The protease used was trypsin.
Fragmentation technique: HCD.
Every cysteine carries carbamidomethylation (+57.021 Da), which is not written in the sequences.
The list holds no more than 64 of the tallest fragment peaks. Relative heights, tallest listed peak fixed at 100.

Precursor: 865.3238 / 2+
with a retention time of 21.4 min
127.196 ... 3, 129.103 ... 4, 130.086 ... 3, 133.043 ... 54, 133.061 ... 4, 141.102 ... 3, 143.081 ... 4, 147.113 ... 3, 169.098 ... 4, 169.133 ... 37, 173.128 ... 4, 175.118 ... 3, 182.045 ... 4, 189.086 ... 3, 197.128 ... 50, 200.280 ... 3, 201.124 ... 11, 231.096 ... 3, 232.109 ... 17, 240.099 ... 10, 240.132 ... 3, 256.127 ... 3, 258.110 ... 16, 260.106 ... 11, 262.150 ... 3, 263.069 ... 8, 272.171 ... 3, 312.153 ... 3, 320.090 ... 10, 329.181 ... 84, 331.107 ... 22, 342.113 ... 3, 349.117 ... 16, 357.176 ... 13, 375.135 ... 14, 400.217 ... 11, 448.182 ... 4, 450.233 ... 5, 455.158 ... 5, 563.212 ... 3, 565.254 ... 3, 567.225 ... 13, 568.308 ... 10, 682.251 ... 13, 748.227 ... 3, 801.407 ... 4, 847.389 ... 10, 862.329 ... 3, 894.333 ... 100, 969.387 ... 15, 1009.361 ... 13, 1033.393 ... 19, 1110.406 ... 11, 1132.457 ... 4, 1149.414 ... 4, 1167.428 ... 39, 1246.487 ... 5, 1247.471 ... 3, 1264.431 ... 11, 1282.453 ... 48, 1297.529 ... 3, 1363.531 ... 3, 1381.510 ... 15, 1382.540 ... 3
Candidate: TSCVN(deam)GTDPDDCMEK - 0.99
Modifications: deamidation on N5; Formula: C65H104N18O31S3; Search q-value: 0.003; Residues whose order the peaks leave open: T1-S2, P9-D10, C12-E14
Explained peaks:
127.196 ... 3 n/a, 129.103 ... 4 y1-H2O, 130.086 ... 3 y1-NH3, 133.043 ... 54 immonium C(cam), 133.061 ... 4 n/a, 141.102 ... 3 n/a, 143.081 ... 4 n/a, 147.113 ... 3 y1, 169.098 ... 4 n/a, 169.133 ... 37 n/a, 173.128 ... 4 n/a, 175.118 ... 3 n/a, 182.045 ... 4 n/a, 189.086 ... 3 b2, 197.128 ... 50 n/a, 200.280 ... 3 n/a, 201.124 ... 11 n/a, 231.096 ... 3 n/a, 232.109 ... 17 n/a, 240.099 ... 10 n/a, 240.132 ... 3 n/a, 256.127 ... 3 n/a, 258.110 ... 16 n/a, 260.106 ... 11 n/a, 262.150 ... 3 n/a, 263.069 ... 8 n/a, 272.171 ... 3 n/a, 312.153 ... 3 n/a, 320.090 ... 10 n/a, 329.181 ... 84 n/a, 331.107 ... 22 b3-H2O, 342.113 ... 3 n/a, 349.117 ... 16 b3, 357.176 ... 13 n/a, 375.135 ... 14 int CVN(deam), 400.217 ... 11 n/a, 448.182 ... 4 b4, 450.233 ... 5 n/a, 455.158 ... 5 n/a, 563.212 ... 3 b5, 565.254 ... 3 n/a, 567.225 ... 13 y4, 568.308 ... 10 n/a, 682.251 ... 13 y5, 748.227 ... 3 int PDDCME, 801.407 ... 4 n/a, 847.389 ... 10 n/a, 862.329 ... 3 n/a, 894.333 ... 100 y7, 969.387 ... 15 n/a, 1009.361 ... 13 y8, 1033.393 ... 19 n/a, 1110.406 ... 11 y9, 1132.457 ... 4 n/a, 1149.414 ... 4 y10-H2O, 1167.428 ... 39 y10, 1246.487 ... 5 n/a, 1247.471 ... 3 n/a, 1264.431 ... 11 n/a, 1282.453 ... 48 y11, 1297.529 ... 3 n/a, 1363.531 ... 3 n/a, 1381.510 ... 15 y12, 1382.540 ... 3 n/a